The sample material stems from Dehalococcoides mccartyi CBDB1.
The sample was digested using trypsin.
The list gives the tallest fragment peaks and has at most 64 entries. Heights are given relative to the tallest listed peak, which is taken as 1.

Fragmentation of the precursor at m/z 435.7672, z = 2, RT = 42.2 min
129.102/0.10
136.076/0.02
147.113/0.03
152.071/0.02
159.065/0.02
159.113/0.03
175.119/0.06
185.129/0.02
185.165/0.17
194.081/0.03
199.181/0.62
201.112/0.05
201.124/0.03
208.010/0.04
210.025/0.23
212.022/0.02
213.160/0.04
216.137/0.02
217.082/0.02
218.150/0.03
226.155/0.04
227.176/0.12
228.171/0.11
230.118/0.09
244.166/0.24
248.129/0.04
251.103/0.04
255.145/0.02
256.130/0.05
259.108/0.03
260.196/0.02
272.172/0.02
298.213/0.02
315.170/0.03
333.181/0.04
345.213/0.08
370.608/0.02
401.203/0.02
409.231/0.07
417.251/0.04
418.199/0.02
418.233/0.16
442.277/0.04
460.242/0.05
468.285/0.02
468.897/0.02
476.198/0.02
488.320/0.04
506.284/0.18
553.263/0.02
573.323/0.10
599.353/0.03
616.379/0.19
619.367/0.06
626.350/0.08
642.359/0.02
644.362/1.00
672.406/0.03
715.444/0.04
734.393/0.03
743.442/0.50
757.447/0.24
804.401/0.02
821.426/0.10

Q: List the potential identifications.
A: IIALDTPK
Probability: 99%
Also possible: n/a

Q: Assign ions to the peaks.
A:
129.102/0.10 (y1-H2O)
136.076/0.02 (n/a)
147.113/0.03 (y1)
152.071/0.02 (n/a)
159.065/0.02 (n/a)
159.113/0.03 (n/a)
175.119/0.06 (n/a)
185.129/0.02 (int. IA)
185.165/0.17 (n/a)
194.081/0.03 (n/a)
199.181/0.62 (a2)
201.112/0.05 (n/a)
201.124/0.03 (n/a)
208.010/0.04 (n/a)
210.025/0.23 (n/a)
212.022/0.02 (n/a)
213.160/0.04 (n/a)
216.137/0.02 (n/a)
217.082/0.02 (int. DT)
218.150/0.03 (n/a)
226.155/0.04 (y2-H2O)
227.176/0.12 (b2)
228.171/0.11 (n/a)
230.118/0.09 (n/a)
244.166/0.24 (y2)
248.129/0.04 (n/a)
251.103/0.04 (n/a)
255.145/0.02 (n/a)
256.130/0.05 (n/a)
259.108/0.03 (n/a)
260.196/0.02 (n/a)
272.172/0.02 (n/a)
298.213/0.02 (b3)
315.170/0.03 (n/a)
333.181/0.04 (n/a)
345.213/0.08 (y3)
370.608/0.02 (n/a)
401.203/0.02 (int. ALDT)
409.231/0.07 (n/a)
417.251/0.04 (n/a)
418.199/0.02 (n/a)
418.233/0.16 (n/a)
442.277/0.04 (n/a)
460.242/0.05 (y4)
468.285/0.02 (n/a)
468.897/0.02 (n/a)
476.198/0.02 (n/a)
488.320/0.04 (n/a)
506.284/0.18 (n/a)
553.263/0.02 (n/a)
573.323/0.10 (y5)
599.353/0.03 (n/a)
616.379/0.19 (n/a)
619.367/0.06 (n/a)
626.350/0.08 (y6-H2O)
642.359/0.02 (n/a)
644.362/1.00 (y6)
672.406/0.03 (n/a)
715.444/0.04 (n/a)
734.393/0.03 (n/a)
743.442/0.50 (n/a)
757.447/0.24 (y7)
804.401/0.02 (n/a)
821.426/0.10 (n/a)

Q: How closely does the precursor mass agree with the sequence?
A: A theoretical m/z of 435.7684 puts the error at -2.7 ppm.